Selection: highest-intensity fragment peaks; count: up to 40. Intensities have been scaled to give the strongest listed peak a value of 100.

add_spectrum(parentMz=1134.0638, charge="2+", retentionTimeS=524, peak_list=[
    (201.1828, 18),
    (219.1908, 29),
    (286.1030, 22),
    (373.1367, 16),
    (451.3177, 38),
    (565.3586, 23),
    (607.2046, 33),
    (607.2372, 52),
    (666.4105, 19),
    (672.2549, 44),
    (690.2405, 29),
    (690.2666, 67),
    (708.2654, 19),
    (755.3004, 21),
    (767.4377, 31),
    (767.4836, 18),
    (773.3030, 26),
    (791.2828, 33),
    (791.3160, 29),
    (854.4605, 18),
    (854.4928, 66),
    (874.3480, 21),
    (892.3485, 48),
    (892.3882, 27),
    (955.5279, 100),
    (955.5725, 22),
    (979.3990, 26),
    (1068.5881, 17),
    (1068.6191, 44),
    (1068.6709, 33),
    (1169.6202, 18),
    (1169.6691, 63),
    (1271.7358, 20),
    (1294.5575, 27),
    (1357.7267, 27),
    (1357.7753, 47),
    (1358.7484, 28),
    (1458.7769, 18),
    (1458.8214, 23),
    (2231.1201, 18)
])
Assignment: (+42.01)-SSSSDTTTTSTTLTSTTNK(+304.21)
P(correct): 0.99
Modified residues: acetylation on the N-terminus and an iTRAQ 8-plex tag on K19
Calculated mass: 2266.0967 Da
Explained intensity: 51%
Bond coverage: 10 of 18
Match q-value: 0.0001
Protein match: Calcineurin-like phosphoesterase domain-containing protein (Ahy_A02g005594, A0A445E7C4)
Location: 2-20
Species: Arachis hypogaea
Measured neutral mass: 2266.113 Da
Order taken from the database: S1-T7, S10-T11, S15-T16
Fragment assignments:
y_1 451.32
y_2 565.36
y_3 666.41
y_5 854.49
y_6 955.53
y_7 1068.62
y_8 1169.67
y_10 1357.73
y_11 1458.78
b_7 708.27
b_3-H2O 286.10
b_4-H2O 373.14
b_7-H2O 690.27
b_8-H2O 791.32
b_9-H2O 892.35
b_10-H2O 979.40
b_13-H2O 1294.56

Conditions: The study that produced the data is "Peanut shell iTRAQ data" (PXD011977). Source organism: Arachis hypogaea. Conditions of this sample: run type: fraction series; material: shell; extract: high-pH reversed-phase peptide fraction; itraq channels: mixed treatment conditions. The protease here was trypsin. Measurements were performed with TripleTOF 5600 as the instrument.